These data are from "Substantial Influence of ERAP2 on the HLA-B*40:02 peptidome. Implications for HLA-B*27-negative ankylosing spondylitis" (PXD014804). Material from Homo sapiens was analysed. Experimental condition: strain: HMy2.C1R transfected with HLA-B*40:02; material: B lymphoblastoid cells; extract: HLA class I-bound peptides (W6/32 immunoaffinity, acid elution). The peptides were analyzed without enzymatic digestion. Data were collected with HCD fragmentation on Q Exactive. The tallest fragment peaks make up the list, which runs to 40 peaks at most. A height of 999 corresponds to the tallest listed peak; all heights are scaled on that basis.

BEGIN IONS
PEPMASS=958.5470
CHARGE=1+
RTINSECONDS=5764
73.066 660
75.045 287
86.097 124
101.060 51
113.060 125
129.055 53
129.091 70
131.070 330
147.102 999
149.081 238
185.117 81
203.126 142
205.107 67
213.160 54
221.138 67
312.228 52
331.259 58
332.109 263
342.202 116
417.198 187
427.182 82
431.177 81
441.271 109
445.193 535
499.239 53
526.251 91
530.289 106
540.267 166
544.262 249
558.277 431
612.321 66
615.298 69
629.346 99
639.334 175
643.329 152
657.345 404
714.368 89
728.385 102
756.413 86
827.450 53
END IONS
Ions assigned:
332.109	b3 +SED
445.193	b4 +I
558.277	b5 +I
657.345	b6 +V
756.413	b7 +V
827.450	b8 +A
427.182	b4-H2O
540.267	b5-H2O
639.334	b6-H2O
417.198	a4
629.346	a6
312.228	int IVV
342.202	int DII
441.271	int DIIV
86.097	imm(L/I)
Proposed peptide: SEDIIVVAL
ID confidence: secure
Other contenders: nothing close
Modified residues: none | Molecular formula: C43H75N9O15 | Calculated mass: 957.5383 Da | Share of listed intensity explained: 40% | From protein: Tyrosine-protein kinase HCK (HCK, P08631) | Location: 78-86 | Observed mass: 957.540 Da